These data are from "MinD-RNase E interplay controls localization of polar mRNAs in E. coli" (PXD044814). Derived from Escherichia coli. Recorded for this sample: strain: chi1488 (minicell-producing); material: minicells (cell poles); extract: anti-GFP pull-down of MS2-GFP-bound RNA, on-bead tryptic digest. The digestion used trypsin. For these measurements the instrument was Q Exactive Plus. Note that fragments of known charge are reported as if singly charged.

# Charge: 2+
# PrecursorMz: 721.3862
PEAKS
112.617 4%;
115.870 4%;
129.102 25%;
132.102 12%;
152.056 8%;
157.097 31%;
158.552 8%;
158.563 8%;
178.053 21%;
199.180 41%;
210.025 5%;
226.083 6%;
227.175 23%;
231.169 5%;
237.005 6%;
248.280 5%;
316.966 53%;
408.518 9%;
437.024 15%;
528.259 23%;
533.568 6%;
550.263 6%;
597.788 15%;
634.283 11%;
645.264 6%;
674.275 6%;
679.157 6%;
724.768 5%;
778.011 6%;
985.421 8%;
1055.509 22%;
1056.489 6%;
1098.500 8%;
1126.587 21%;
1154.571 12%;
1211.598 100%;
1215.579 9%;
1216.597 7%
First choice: LLDEGRAGENVGVL
ID confidence: moderate
Marked peaks: 129.102 = internal VG-CO, 132.102 = y1+, 157.097 = internal VG, 199.180 = a2+, 227.175 = b2+, 231.169 = y2+, 528.259 = b5+, 597.788 = b12-NH3++, 1055.509 = b10+, 1126.587 = a11+, 1154.571 = b11+, 1211.598 = b12+, 1215.579 = y12+